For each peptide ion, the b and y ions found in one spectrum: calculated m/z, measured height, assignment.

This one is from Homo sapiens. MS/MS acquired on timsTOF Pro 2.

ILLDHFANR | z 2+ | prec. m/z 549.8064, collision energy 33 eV
227.175;139 "b2"
289.162;77 "y2"
340.259;61 "b3"
360.199;154 "y3"
455.286;144 "b4"
507.267;631 "y4"
592.345;71 "b5"
644.326;999 "y5"
739.414;103 "b6"
759.353;900 "y6"
810.451;43 "b7"
872.437;745 "y7"
924.494;64 "b8"
985.521;124 "y8"

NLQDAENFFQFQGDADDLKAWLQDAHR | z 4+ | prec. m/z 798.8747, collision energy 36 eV
383.215;840 "y3"
471.220;512 "b4"
498.242;457 "y4"
542.257;631 "b5"
562.802;229 "y9++"
619.344;696 "y10++"
626.300;412 "y5"
671.299;447 "b6"
676.857;890 "y11++"
739.385;442 "y6"
785.342;591 "b7"
827.403;651 "y14++"
855.913;999 "y15++"
919.943;944 "y16++"
925.464;745 "y7"
932.411;527 "b8"
993.477;611 "y17++"
996.501;239 "y8"
1057.506;656 "y18++"
1079.479;333 "b9"
1124.596;661 "y9"
1131.040;835 "y19++"
1207.538;706 "b10"

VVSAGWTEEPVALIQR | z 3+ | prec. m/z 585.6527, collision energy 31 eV
303.178;679 "y2"
398.756;859 "y7++"
600.314;390 "b6"
600.383;574 "y5"
699.451;460 "y6"
796.504;999 "y7"
925.547;574 "y8"
959.447;425 "b9"
1155.637;421 "y10"

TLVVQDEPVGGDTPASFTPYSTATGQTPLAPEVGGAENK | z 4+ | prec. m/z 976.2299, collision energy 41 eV
314.207;566 "b3"
413.276;380 "b4"
450.725;757 "y9++"
486.243;783 "y10++"
541.334;489 "b5"
575.278;688 "y6"
591.312;999 "y12++"
641.836;675 "y13++"
656.361;644 "b6"
674.347;774 "y7"
784.899;186 "y16++"
785.404;454 "b7"
820.418;739 "y17++"
900.442;355 "y9"
971.479;428 "y10"
981.525;575 "b9"
1038.547;432 "b10"
1044.516;260 "y21++"
1095.040;605 "y22++"
1168.574;640 "y23++"
1181.616;562 "y12"
1210.595;355 "b12"
1247.608;303 "y25++"
1282.664;294 "y13"
1311.643;437 "b13"
1568.792;389 "y16"

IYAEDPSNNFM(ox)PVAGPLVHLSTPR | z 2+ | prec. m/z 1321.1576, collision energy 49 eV
460.251;999 "y4"
710.394;319 "y6"
809.463;711 "y7"
1019.600;662 "y9"
1490.815;638 "y14"

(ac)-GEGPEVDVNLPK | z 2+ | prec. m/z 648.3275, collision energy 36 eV
244.166;607 "y2"
286.103;388 "b3"
357.250;498 "y3"
383.156;746 "b4"
471.293;682 "y4"
512.199;305 "b5"
570.361;396 "y5"
611.267;479 "b6"
685.388;999 "y6"
726.294;645 "b7"
784.456;494 "y7"
913.499;988 "y8"
1010.552;317 "y9"
1067.573;558 "y10"

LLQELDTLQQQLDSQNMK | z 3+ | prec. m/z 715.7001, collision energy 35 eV
227.175;549 "b2"
355.234;523 "b3"
418.203;880 "y7++"
484.277;979 "b4"
520.255;797 "y4"
597.361;595 "b5"
607.287;166 "y5"
712.388;316 "b6"
722.314;217 "y6"
813.435;999 "b7"
835.398;740 "y7"
895.933;585 "y15++"
926.519;326 "b8"
963.456;797 "y8"
1054.578;424 "b9"
1182.636;513 "b10"

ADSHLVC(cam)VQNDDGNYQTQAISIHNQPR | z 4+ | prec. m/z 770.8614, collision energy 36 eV
392.176;526 "b7++"
411.162;503 "b4"
514.273;601 "y4"
524.246;718 "b5"
562.761;496 "b10++"
623.315;661 "b6"
632.841;454 "y11++"
651.332;323 "y5"
696.871;999 "y12++"
778.402;481 "y13++"
783.345;195 "b7"
835.424;440 "y14++"
851.448;346 "y7"
863.935;556 "y15++"
882.414;222 "b8"
978.962;379 "y17++"
1010.472;150 "b9"
1035.569;488 "y9"
1035.983;451 "y18++"

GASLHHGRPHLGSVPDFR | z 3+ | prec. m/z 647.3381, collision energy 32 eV
466.241;676 "b5"
534.267;535 "y4"
669.357;829 "y12++"
720.367;323 "y6"
737.887;999 "y13++"
809.914;934 "b16++"

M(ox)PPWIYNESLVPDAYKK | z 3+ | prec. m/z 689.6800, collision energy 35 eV
275.208;259 "y2"
361.198;491 "y6++"
509.308;300 "y4"
528.228;440 "b4"
641.312;426 "b5"
721.388;999 "y6"
804.375;347 "b6"
820.456;210 "y7"
918.418;276 "b7"
933.540;216 "y8"
1020.572;172 "y9"
1134.492;145 "b9"

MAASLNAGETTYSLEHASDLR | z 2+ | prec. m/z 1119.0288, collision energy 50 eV
288.203;836 "y2"
361.154;659 "b4"
403.230;698 "y3"
474.238;564 "b5"
490.262;422 "y4"
561.299;650 "y5"
588.281;680 "b6"
659.318;530 "b7"
698.358;413 "y6"
716.340;448 "b8"
827.401;512 "y7"
845.382;327 "b9"
940.485;52 "y8"
1027.517;241 "y9"
1190.580;999 "y10"
1578.740;469 "y14"

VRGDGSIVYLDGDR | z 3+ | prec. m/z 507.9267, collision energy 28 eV
347.167;955 "y3"
462.194;760 "y4"
485.247;999 "b5"
547.777;63 "y10++"
572.279;302 "b6"
575.278;785 "y5"
685.363;829 "b7"
738.342;722 "y6"
784.431;364 "b8"
837.410;666 "y7"
947.495;578 "b9"

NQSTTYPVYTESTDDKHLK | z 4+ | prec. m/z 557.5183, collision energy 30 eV
243.109;445 "b2"
320.692;999 "y5++"
330.141;574 "b3"
397.256;397 "y3"
472.246;810 "y8++"
525.351;602 "y4"
532.236;875 "b5"
536.767;525 "y9++"
587.291;269 "y10++"
640.378;642 "y5"
668.823;779 "y11++"
695.299;646 "b6"
718.357;943 "y12++"
766.883;714 "y13++"
792.352;618 "b7"
856.452;389 "y7"
891.421;490 "b8"
943.484;481 "y8"
1072.527;205 "y9"
1173.575;558 "y10"